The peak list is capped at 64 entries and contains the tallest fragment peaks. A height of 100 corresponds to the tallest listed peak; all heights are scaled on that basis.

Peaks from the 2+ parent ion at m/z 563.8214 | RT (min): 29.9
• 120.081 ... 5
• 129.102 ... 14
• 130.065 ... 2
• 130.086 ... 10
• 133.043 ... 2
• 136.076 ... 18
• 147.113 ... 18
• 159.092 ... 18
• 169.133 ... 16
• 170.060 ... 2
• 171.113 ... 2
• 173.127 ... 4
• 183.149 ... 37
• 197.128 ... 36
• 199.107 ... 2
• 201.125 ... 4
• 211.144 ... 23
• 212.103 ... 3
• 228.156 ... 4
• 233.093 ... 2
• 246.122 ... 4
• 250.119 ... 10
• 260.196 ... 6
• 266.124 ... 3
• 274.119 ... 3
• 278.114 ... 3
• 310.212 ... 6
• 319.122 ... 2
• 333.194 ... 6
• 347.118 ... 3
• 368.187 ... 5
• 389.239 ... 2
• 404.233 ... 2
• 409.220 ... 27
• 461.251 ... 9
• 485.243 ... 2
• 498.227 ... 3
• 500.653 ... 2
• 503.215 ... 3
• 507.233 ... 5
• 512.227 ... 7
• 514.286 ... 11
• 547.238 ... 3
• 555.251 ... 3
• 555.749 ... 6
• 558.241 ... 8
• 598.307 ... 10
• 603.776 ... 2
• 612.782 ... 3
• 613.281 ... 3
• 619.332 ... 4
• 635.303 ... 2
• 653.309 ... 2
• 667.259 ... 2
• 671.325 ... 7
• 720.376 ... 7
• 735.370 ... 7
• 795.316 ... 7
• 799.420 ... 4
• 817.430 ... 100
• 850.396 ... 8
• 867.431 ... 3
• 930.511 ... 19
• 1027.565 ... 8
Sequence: VPLPTTEELK (99%)
Mass error: +0.1 ppm; Bond coverage: 8 of 9; Source protein: Protein XRP2 (RP2, A0A9L0SHH2); Location: 207-216; Observed mass: 1125.628 Da; Order not shown by the fragments: T6-E7
Annotated peaks:
y1-H2O: 129.10
y1-NH3: 130.09
y1: 147.11
a2: 169.13
internal PT-CO: 171.11
internal PL-CO: 183.15
b2: 197.13
internal PT: 199.11
internal PL: 211.14
y2: 260.20
b3: 310.21
y3: 389.24
y7++: 409.22
y9++: 514.29
internal PTTEE: 558.24
y5: 619.33
internal PTTEEL: 671.33
y6: 720.38
y7-H2O: 799.42
y7: 817.43
y8: 930.51
y9: 1027.57

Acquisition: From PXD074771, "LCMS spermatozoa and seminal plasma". Species of origin: Equus caballus. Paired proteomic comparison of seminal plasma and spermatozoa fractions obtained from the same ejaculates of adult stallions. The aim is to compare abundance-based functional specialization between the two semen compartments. Experimental condition: material: seminal plasma. Cleaved with trypsin. Tandem mass spectra were obtained on Q Exactive HF by means of HCD fragmentation.